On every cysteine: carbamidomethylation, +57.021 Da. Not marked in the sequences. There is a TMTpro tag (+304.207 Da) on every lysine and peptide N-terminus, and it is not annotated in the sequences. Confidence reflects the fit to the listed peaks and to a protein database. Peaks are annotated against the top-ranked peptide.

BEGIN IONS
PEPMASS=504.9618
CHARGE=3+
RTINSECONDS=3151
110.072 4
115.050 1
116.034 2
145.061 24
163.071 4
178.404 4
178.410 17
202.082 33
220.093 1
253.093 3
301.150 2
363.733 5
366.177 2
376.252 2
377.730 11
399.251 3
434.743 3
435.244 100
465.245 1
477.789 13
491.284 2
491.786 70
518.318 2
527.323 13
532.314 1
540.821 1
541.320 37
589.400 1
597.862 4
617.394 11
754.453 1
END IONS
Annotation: 435.244 is b5++; 491.786 is b6++; 541.320 is b7++; 202.082 is y3-H2O; 145.061 is y2-H2O; 617.394 is b3; 377.730 is b4++; 163.071 is y2; 110.072 is H immonium; 597.862 is b8++; 253.093 is internal-HD; 301.150 is y4-H2O; 366.177 is internal-IHD; 376.252 is b1; 589.400 is a3; 115.050 is internal-GG; 532.314 is b7-H2O++; 465.245 is internal-HDLV; 220.093 is y3; 754.453 is b4
Putative peptide: AQIHDLVLVGGS
Assignment confidence: very strong
Could also be: nothing close
Formula: C61[13C]7H114N16[15N]2O20 | Error: +0.2 ppm | Intensity explained: 83% | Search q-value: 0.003 | From protein: Heat shock 70 kDa protein 1A (HSPA1A, P0DMV8) | Cleavage: one end was not made by the enzyme

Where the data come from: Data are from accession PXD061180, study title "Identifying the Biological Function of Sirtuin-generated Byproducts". The sample derives from Homo sapiens. Digestion enzyme: trypsin. Note that the data were acquired on Orbitrap Fusion Lumos with HCD fragmentation.